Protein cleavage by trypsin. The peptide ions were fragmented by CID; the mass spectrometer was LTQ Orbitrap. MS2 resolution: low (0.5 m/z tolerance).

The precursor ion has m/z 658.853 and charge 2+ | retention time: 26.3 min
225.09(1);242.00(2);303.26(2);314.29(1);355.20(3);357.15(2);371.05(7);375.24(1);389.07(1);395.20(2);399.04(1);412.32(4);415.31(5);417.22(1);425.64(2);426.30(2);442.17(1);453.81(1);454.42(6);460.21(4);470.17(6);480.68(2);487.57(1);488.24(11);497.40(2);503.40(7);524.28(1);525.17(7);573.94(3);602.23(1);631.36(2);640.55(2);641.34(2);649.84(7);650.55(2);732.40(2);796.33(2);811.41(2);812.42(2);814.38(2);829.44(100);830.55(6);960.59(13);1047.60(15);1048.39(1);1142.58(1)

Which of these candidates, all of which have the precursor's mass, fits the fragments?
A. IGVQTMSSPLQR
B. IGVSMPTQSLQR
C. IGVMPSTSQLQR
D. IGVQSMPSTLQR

Answer B: IGVSMPTQSLQR.

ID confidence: 99%
What each peak is: 357.15 -> b4, 415.31 -> y7++, 460.21 -> a5, 470.17 -> b5-H2O, 480.68 -> y8++, 488.24 -> b5, 503.40 -> y4, 573.94 -> y10++, 631.36 -> y5, 649.84 -> parent-H2O++, 732.40 -> y6, 814.38 -> b8, 829.44 -> y7, 830.55 -> y7 M+1, 960.59 -> y8, 1047.60 -> y9, 1142.58 -> b11